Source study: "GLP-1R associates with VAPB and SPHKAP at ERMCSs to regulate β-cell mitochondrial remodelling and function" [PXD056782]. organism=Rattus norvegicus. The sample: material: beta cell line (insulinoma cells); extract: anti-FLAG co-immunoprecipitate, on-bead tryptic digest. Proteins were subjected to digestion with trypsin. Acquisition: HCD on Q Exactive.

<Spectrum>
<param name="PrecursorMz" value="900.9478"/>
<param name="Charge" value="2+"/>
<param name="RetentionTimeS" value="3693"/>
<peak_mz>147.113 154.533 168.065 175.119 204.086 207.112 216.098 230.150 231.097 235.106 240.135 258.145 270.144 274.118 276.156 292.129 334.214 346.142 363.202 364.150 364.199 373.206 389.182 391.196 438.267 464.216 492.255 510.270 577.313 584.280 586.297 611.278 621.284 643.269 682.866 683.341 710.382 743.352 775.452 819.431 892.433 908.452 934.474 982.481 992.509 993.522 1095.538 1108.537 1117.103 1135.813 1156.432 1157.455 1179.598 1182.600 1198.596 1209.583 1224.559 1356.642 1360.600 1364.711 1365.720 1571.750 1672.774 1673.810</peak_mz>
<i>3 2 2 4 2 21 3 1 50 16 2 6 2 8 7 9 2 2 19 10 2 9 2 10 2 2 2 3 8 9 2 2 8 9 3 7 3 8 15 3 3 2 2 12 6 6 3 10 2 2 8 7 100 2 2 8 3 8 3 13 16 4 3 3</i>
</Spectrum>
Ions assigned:
147.11,y(1)+
230.15,b(2)+
258.15,y(2)-H2O+
276.16,y(2)+
577.31,y(5)+
819.43,y(7)+
892.43,parent-NH3++
934.47,y(8)+
1095.54,b(10)+
1108.54,y(10)+
1209.58,y(11)+
1224.56,b(11)+
1356.64,y(12)+
1571.75,y(14)+
1672.77,y(15)+
Candidate: KTSQFTSSDLESTLEK (90%)
Modified residues: none
Chemical formula: C76H125N19O31
Error: +1.2 ppm
Matched intensity: 14%
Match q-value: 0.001
From protein: Leucine-rich PPR motif-containing protein, mitochondrial (Lrpprc, Q5SGE0)
Position in protein: 654-669
Protein's organism: Rattus norvegicus
Stretches of unproven order: S3-Q4, S12-L14